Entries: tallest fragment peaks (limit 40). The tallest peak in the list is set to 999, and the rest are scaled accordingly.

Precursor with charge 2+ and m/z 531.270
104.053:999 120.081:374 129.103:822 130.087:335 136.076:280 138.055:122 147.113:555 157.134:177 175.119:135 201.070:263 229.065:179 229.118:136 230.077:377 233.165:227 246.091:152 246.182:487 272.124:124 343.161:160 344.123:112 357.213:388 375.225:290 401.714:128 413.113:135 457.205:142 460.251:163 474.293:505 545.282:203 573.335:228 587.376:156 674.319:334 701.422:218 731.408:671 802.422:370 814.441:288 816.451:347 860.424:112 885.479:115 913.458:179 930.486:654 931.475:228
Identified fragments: imm(M) 104.053, y(1)-18 129.103, y(1)-17 130.087, y(1) 147.113, b(2)-17 229.065, int(VE) 229.118, int(ND) 230.077, b(2) 246.091, y(2) 246.182, int(DNI) 343.161, int(NDN) 344.123, y(3)-18 357.213, y(3) 375.225, int(NDNI) 457.205, y(4) 474.293, y(5) 587.376, y(6) 701.422, y(7) 816.451, y(8)-17 913.458, y(8) 930.486
Matches:
#1 MNDNIVEVK [99%]
PTMs: none
Chemical formula: C44H76N12O16S
Theoretical neutral mass: 1060.5223 Da
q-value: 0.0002
Precursor neutral mass: 1060.525 Da

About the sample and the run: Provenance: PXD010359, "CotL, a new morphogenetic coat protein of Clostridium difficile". The sample was prepared from Clostridioides difficile 630. Recorded for this sample: strain: 630; material: spores; extract: total spore proteins, urea 8 M. Digested with trypsin. Recorded with HCD fragmentation (instrument: Q Exactive HF).